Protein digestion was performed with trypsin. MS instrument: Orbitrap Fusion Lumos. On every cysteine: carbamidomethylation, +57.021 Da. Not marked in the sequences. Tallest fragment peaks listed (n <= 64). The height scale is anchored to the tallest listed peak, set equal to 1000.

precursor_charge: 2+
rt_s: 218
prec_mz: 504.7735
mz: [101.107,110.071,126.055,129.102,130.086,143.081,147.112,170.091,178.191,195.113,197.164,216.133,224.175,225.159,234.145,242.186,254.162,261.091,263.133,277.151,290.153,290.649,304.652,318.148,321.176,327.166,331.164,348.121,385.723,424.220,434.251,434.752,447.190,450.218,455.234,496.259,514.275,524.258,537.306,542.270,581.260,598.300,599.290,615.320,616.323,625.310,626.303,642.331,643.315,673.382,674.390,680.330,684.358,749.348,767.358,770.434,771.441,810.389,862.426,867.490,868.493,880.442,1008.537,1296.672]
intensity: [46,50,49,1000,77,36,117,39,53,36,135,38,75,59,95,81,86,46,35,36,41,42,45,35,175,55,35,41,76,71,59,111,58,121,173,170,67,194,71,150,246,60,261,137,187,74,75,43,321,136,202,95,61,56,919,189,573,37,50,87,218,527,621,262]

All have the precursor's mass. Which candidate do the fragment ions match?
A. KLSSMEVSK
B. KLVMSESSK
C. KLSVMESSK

C - KLSVMESSK.

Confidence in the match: 99%
Matched peaks:
a1	101.107
y1-H2O	129.102
y1-NH3	130.086
y1	147.112
y2-H2O	216.133
b2-H2O	224.175
b2-NH3	225.159
y2	234.145
b2	242.186
int SVM	318.148
y3	321.176
int MES	348.121
int SVME	447.190
y4	450.218
precursor-NH3²⁺	496.259
y5	581.260
y6	680.330
y7-H2O	749.348
y7	767.358
b8	862.426
y8	880.442
precursor	1008.537